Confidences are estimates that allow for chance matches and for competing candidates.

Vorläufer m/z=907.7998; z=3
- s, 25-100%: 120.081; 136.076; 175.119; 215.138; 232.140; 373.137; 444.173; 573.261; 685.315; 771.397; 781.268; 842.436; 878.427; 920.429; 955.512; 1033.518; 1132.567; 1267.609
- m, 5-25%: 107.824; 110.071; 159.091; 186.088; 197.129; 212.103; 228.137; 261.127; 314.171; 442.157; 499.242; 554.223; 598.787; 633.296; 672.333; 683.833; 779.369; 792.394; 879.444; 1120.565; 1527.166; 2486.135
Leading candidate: VNAHM[+15.9949]SVQLAEAVVDSVLAVVPEDGR [90%]
Mods: oxidation on M5; Molecular formula: C116H193N33O40S; Monoisotopic mass: 2720.3803 Da; Precursor error: -1.0 ppm; Bonds covered: 10 of 25; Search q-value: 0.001; From protein: T-complex protein 1, zeta subunit, putative (Tb11.02.0750, Q386I7); Protein's organism: Trypanosoma brucei; Precursor neutral mass: 2720.378 Da; Order not fixed by the main ion series: V1-E11, V14-V17, P22-D24
Fragment ions: imm. H 110.071 | y1 175.119 | y2 232.140 | int(LAE) 314.171 | y5 573.261 | b11²⁺ 598.787 | y6 672.333 | b13²⁺ 683.833 | y7 771.397 | y8 842.436 | y9 955.512 | b11-CH4SO 1132.567 | b12 1267.609

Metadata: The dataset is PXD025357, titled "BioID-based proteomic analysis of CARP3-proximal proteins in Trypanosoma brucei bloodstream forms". Sample species: Trypanosoma brucei. Sample conditions: material: cells; time: bloodstream form. The peptides come from proteins digested with trypsin. Measurements were performed with Q Exactive as the instrument. Fragment peaks have been charge-reduced to 1+ wherever their charge could be determined.